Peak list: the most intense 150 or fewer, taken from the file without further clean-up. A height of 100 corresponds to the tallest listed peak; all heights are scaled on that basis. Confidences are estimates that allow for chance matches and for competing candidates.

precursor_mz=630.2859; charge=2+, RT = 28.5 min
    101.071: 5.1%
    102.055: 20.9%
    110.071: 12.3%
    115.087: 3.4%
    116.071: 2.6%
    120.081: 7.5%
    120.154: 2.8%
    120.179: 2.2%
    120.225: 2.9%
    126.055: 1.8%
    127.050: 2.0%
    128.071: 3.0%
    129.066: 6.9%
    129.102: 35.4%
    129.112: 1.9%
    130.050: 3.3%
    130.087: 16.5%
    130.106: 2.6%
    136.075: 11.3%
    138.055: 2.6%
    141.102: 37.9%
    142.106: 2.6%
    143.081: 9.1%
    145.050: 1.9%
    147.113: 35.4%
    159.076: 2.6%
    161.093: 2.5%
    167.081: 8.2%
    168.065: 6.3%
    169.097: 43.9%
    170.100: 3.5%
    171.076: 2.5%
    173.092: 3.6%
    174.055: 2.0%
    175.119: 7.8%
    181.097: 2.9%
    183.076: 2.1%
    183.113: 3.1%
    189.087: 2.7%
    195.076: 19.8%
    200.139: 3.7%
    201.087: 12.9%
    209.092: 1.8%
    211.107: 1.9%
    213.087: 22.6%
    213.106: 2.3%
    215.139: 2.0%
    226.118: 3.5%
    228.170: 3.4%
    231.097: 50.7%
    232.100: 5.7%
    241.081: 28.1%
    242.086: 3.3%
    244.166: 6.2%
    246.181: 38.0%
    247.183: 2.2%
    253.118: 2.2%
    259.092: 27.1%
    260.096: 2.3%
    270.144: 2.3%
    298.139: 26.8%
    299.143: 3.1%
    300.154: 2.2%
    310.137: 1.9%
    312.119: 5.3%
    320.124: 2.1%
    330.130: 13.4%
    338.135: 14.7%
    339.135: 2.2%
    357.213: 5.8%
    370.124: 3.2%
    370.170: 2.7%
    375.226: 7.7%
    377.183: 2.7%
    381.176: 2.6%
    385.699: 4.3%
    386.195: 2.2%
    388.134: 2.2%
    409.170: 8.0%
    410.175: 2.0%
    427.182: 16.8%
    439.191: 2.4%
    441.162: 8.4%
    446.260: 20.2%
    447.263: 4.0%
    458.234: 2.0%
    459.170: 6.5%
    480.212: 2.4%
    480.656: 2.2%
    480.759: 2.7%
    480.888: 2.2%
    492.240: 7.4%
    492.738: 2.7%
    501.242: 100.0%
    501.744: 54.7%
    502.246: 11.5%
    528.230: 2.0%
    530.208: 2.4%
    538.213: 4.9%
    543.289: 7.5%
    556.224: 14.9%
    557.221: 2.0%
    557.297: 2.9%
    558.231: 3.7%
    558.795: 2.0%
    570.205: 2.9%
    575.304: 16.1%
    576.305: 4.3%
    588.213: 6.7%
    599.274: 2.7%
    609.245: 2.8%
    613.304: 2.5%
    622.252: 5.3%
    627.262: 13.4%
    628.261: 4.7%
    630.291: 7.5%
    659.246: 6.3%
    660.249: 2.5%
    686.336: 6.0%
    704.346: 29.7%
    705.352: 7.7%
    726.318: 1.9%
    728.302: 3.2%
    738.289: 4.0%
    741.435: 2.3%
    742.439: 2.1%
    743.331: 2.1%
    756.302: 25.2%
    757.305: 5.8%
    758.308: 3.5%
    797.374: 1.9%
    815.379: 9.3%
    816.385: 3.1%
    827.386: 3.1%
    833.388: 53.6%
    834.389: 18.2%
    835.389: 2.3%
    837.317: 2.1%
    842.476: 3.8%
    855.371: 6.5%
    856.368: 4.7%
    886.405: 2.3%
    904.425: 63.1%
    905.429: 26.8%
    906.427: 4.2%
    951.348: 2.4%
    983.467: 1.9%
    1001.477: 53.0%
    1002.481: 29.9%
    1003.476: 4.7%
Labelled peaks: a1+ at 102.055, y1-H2O+ at 129.102, y1-NH3+ at 130.087, internal-PA-CO at 141.102, internal-PA-CO isotope at 142.106, y1+ at 147.113, internal-PA at 169.097, internal-PA isotope at 170.100, internal-AE-CO at 173.092, internal-AE-H2O at 183.076, internal-AE at 201.087, y2-H2O+ at 228.170, a2+ at 231.097, a2+ isotope at 232.100, b2-H2O+ at 241.081, b2-H2O+ isotope at 242.086, y2+ at 246.181, y2+ isotope at 247.183, b2+ at 259.092, b2+ isotope at 260.096, internal-EPA at 298.139, internal-EPA isotope at 299.143, internal-AEV at 300.154, internal-AEE-H2O at 312.119, internal-AEE at 330.130, b3-H2O+ at 338.135, b3-H2O+ isotope at 339.135, y3-H2O+ at 357.213, internal-EEE-H2O at 370.124, y3+ at 375.226, internal-EEE at 388.134, b4-H2O+ at 409.170, b4-H2O+ isotope at 410.175, b4+ at 427.182, y4+ at 446.260, y4+ isotope at 447.263, internal-AEEE at 459.170, y9-H2O++ at 492.240, y9-H2O++ isotope at 492.738, y9++ at 501.242, y9++ isotope at 501.744, y9++ 2nd isotope at 502.246, a5+ at 528.230, b5-H2O+ at 538.213, b5+ at 556.224, y5-H2O+ at 557.297, y5+ at 575.304, y5+ isotope at 576.305, internal-PAEEEA at 627.262, internal-PAEEEA isotope at 628.261, y6-H2O+ at 686.336, y6+ at 704.346, y6+ isotope at 705.352, y7-H2O+ at 815.379, y7-H2O+ isotope at 816.385, y7+ at 833.388, y7+ isotope at 834.389, y7+ 2nd isotope at 835.389, y8+ at 904.425, y8+ isotope at 905.429, y8+ 2nd isotope at 906.427, y9-H2O+ at 983.467, y9+ at 1001.477, y9+ isotope at 1002.481, y9+ 2nd isotope at 1003.476
Best candidate: EEPAEEEAEVK
Conf.: high
Other candidates: none in contention
Matched intensity: 74% | Cleavages seen: 9 of 10 | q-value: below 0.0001

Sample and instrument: Sample from Drosophila melanogaster. Enzyme used for proteolysis: trypsin. Instrument: Q Exactive, HCD.